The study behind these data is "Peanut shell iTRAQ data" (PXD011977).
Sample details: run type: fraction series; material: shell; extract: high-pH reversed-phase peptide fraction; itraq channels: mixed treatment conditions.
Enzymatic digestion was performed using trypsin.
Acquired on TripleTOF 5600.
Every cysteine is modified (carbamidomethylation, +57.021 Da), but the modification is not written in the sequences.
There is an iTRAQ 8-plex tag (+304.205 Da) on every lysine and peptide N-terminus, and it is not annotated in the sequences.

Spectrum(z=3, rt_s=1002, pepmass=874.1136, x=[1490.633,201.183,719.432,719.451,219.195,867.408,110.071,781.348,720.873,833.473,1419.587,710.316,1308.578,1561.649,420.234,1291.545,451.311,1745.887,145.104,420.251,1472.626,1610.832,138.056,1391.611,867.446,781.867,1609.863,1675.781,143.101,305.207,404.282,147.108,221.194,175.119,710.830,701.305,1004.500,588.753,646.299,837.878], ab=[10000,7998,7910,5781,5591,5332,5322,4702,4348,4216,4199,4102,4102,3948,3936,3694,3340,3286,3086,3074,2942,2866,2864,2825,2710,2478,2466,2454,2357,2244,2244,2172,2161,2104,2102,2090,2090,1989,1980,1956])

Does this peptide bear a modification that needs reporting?
No reportable modification.

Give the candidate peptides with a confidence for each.
DFGGADHGDDQAALLNPGNK
Est. probability: 99%
Competing matches: n/a

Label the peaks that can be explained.
imm. H: 110.071
b1: 420.234
y1: 451.311
b9^2+: 588.753
b11-18^2+: 701.305
b11^2+: 710.316
y4: 719.432
b13^2+: 781.348
y5: 833.473
b14^2+: 837.878
b6: 867.408
b10: 1291.545
a11: 1391.611
b11: 1419.587
b12-18: 1472.626
b12: 1490.633
b13: 1561.649

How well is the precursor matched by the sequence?
theoretical_mz=874.1119; error=+1.9 ppm.

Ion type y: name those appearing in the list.
y1, y4 and y5.

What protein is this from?
Purple acid phosphatase (Ahy_A08g040208, A0A445BYH7), residues 865 to 884 (other genes whose proteins hold it: 1).

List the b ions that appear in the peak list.
b1, b6, b9, b10, b11, b12, b13 and b14.